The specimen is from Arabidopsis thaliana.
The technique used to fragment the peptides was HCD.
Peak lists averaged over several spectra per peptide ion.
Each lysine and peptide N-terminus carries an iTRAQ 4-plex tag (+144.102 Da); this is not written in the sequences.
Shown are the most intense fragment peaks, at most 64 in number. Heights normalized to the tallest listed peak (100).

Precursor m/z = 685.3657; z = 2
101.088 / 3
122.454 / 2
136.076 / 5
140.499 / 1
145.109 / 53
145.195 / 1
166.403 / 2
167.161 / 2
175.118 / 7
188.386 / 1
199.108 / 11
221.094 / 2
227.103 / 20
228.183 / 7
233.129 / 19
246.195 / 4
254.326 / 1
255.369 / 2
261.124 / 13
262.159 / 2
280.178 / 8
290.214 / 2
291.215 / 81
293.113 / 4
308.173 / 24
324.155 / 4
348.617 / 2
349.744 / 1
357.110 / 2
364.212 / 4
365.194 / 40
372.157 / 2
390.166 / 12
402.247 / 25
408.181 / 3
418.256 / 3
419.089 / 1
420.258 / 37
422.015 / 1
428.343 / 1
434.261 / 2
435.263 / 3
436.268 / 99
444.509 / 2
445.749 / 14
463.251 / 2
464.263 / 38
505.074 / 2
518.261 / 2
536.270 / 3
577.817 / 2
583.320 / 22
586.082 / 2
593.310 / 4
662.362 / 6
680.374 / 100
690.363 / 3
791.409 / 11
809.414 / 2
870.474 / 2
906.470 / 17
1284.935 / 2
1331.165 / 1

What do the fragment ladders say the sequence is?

The precursor has m/z 685.3657 and charge 2+, which gives a neutral mass of 1368.717 Da.

Start at 19.018 (water plus a proton) and follow the y series from the C-terminus:
y1 291.215: +272.197 = K(+144.10)
y2 420.258: +129.043 = E
y3 583.320: +163.062 = Y
y4 680.374: +97.054 = P
y5 809.414: +129.040 = E
y6 906.470: +97.056 = P
Subtract the last y ion from the whole peptide (MH+): 463.25 = tentatively R + Y, after taking off the terminal +144.10, order unknown

Reading the b ions from the N-terminus, with a proton (1.007) as the start:
b1 308.173: +307.166 = Y with the terminal +144.10
b2 365.194: +57.021 = G
b3 464.263: +99.069 = V
b5 690.363: +226.100 = tentatively E + P, order unknown

The peptide assignment is YGVPEPYEK, for which the calculated mass is 1368.717 Da.

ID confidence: 99%
Peak assignments:
* 291.215 = y1
* 420.258 = y2
* 583.320 = y3
* 680.374 = y4
* 809.414 = y5
* 906.470 = y6
* 308.173 = b1
* 365.194 = b2
* 464.263 = b3
* 690.363 = b5
* 402.247 = y2-H2O
* 662.362 = y4-H2O
* 791.409 = y5-H2O
* 280.178 = a1
* 436.268 = a3
* 199.108 = PE-CO internal
* 227.103 = PE internal
* 233.129 = PY-CO internal
* 261.124 = PY internal
* 293.113 = YE internal
* 324.155 = PEP internal
* 372.157 = EPY-H2O internal
* 390.166 = EPY internal
* 136.076 = Y immonium
* 145.109 = whole tag